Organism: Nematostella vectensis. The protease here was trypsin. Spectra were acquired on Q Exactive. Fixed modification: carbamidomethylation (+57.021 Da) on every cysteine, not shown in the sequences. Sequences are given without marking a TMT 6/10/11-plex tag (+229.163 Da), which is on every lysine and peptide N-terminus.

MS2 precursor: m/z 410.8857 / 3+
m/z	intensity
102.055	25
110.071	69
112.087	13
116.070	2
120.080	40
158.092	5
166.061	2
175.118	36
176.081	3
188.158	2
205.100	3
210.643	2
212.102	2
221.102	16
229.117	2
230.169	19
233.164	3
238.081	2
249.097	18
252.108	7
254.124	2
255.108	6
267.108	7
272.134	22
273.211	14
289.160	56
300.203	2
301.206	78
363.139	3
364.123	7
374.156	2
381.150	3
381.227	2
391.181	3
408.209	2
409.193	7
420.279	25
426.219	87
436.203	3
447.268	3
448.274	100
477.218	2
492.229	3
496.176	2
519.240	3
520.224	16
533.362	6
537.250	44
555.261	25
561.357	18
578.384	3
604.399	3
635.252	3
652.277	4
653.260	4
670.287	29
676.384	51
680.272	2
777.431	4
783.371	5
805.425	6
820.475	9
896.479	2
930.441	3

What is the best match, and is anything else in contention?
AFLDEHNR
Confidence: 99%

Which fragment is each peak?
175.118,y1
289.160,y2
426.219,y3
555.261,y4
670.287,y5
783.371,y6
930.441,y7
301.206,b1
448.274,b2
561.357,b3
676.384,b4
805.425,b5
158.092,y1-NH3
272.134,y2-NH3
408.209,y3-H2O
409.193,y3-NH3
205.100,y3-NH3(2+)
537.250,y4-H2O
652.277,y5-H2O
653.260,y5-NH3
273.211,a1
420.279,a2
533.362,a3
777.431,a5
229.117,internal LD
249.097,internal EH-H2O
252.108,internal HN
267.108,internal EH
363.139,internal EHN-H2O
381.150,internal EHN
496.176,internal DEHN
102.055,imm E
110.071,imm H
112.087,imm R-NH3
120.080,imm F
230.169,cleaved tag